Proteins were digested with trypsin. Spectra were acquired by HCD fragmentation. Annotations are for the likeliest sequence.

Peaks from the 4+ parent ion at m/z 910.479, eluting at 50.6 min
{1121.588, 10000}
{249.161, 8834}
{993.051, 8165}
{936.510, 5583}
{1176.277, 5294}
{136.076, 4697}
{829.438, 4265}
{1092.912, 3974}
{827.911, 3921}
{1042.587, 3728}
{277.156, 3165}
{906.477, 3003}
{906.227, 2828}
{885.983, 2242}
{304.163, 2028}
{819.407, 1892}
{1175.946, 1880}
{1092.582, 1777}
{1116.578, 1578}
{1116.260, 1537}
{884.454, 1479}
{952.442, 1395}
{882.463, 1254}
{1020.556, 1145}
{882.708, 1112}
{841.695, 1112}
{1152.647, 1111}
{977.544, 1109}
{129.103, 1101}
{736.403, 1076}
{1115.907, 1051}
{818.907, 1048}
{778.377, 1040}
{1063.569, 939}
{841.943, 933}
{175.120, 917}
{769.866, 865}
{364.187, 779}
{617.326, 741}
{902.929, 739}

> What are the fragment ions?
y1: 175.120
y2: 304.163
y12 2+: 736.403
y13 2+: 829.438
y14 2+: 885.983
y15 2+: 936.510
y16 2+: 993.051
y17 2+: 1042.587
y24 3+: 977.544
y25 3+: 1020.556
y26 3+: 1063.569
y27 3+: 1092.582
y28 3+: 1121.588
y29 3+: 1175.946
b2: 277.156
b3: 364.187
b8: 952.442
b13 2+: 778.377
b14 2+: 827.911
b15 2+: 884.454
b13-NH3 2+: 769.866
b14-H2O 2+: 818.907
a2: 249.161
precursor-NH3 4+: 906.227
immonium Y: 136.076
b14-H2O 2+ M+1: 819.407
precursor-NH3 4+ M+1: 906.477
y27 3+ M+1: 1092.912
y29 3+ M+1: 1176.277

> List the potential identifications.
{"LYSSEESRPYTNKVITLWYRPPELLLGEER": "99%"}

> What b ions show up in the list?
b2, b3, b8, b13, b14 and b15.